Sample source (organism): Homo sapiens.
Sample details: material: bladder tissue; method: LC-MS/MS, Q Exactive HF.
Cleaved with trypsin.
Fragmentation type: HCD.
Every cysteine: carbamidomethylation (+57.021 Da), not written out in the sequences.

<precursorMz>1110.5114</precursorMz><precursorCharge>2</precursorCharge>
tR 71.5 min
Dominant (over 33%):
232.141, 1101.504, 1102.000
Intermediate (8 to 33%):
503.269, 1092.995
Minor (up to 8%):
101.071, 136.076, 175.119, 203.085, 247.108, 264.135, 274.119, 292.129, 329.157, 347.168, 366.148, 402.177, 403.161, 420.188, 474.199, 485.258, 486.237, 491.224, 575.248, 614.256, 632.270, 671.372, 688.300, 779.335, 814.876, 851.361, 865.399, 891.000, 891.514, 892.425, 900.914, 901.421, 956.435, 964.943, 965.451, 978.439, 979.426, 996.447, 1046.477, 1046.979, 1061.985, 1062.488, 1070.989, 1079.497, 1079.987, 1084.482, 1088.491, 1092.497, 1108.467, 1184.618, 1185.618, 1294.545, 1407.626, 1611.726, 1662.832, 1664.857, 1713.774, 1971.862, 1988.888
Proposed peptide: QYQATGFLWEQYSDRDGR
Certainty: almost certain
Other possibilities: none in contention
PTMs: none | Molecular formula: C98H138N28O32 | Theoretical neutral mass: 2219.0032 Da | From protein: Mannosyl-oligosaccharide glucosidase (MOGS, Q13724) | Location: 798-815 | Protein's organism: Homo sapiens | Precursor neutral mass: 2219.008 Da
Peak labels: 101.071: a1 | 136.076: immonium Y | 175.119: y1 | 232.141: y2 | 264.135: a2 | 274.119: b2-H2O | 292.129: b2 | 329.157: y3-H2O | 347.168: y3 | 402.177: b3-H2O | 403.161: b3-NH3 | 420.188: b3 | 474.199: b4-NH3 | 485.258: y4-H2O | 486.237: y4-NH3 | 491.224: b4 | 503.269: y4 | 575.248: b5-NH3 | 632.270: b6-NH3 | 688.300: y6-NH3 | 779.335: b7-NH3 | 814.876: y13²⁺ | 851.361: y7-NH3 | 865.399: y14²⁺ | 892.425: b8-NH3 | 900.914: y15²⁺ | 956.435: y16-NH3²⁺ | 964.943: y16²⁺ | 965.451: y16²⁺ iso1 | 978.439: y8-H2O | 979.426: y8-NH3 | 996.447: y8 | 1046.477: y17²⁺ | 1046.979: y17²⁺ iso1 | 1101.504: p-H2O²⁺ | 1102.000: p-NH3²⁺ | 1108.467: y9-NH3 | 1294.545: y10-NH3 | 1407.626: y11-NH3 | 1611.726: y13-NH3 | 1971.862: b16-NH3 | 1988.888: b16